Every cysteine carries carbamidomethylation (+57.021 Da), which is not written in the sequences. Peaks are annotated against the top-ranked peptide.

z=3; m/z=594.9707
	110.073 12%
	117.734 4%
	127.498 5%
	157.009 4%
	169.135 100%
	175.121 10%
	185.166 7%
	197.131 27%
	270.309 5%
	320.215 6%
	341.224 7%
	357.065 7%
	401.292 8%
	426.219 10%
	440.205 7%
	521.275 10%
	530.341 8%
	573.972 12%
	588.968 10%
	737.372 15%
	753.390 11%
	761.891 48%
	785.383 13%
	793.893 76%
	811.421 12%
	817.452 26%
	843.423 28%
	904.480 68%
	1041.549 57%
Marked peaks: y1+ = 175.121, y3+ = 401.292, y4+ = 530.341, y7+ = 817.452, y8+ = 904.480, y9+ = 1041.549, y9++ = 521.275, y14++ = 793.893, y15++ = 843.423, b2+ = 197.131, y14-CH4SO++ = 761.891, y14-NH3++ = 785.383, a2+ = 169.135, prec-H2O+++ = 588.968, immonium H = 110.073
Top hit: PVNGM[+15.9949]QVHSGETEILR
Estimated confidence: high
Mods: oxidation on M5
Elemental formula: C74H123N23O26S
Calculated monoisotopic mass: 1781.8730 Da
Error: +9.7 ppm
Bond coverage: 8 of 15
Measured neutral mass: 1781.890 Da
Stretches of unproven order: N3-V7, G10-T12

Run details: Species: Homo sapiens. Fragmentation technique: HCD.